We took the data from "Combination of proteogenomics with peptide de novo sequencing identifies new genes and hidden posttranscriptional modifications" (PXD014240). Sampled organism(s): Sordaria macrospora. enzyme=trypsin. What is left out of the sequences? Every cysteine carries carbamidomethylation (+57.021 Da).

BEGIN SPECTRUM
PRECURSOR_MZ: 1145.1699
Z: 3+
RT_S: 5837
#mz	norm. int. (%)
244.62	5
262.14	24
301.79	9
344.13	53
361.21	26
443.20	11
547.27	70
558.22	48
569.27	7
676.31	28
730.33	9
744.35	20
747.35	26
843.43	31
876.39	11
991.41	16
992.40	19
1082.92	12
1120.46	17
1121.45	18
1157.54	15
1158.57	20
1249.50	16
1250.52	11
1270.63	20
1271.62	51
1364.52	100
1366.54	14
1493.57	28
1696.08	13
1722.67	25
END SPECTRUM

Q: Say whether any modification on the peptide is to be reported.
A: None to report.

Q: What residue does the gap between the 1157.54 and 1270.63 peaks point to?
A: The gap equals 113.09 and corresponds to leucine or isoleucine (L/I), which has a residue mass of 113.08.

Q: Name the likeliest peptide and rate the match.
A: AGIIEEMVGEQLPMDVDLEDEEDEAEGEVDK, probability 99%

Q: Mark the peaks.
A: 262.14 = y2 | 361.21 = y3 | 547.27 = y5 | 676.31 = y6 | 747.35 = y7 | 876.39 = y8 | 991.41 = y9 | 1120.46 = y10 | 1249.50 = y11 | 1364.52 = y12 | 1493.57 = y13 | 744.35 = b7 | 843.43 = b8 | 1157.54 = b11 | 1270.63 = b12 | 730.33 = y7-NH3 | 344.13 = int. PMD | 443.20 = int. PMDV | 558.22 = int. PMDVD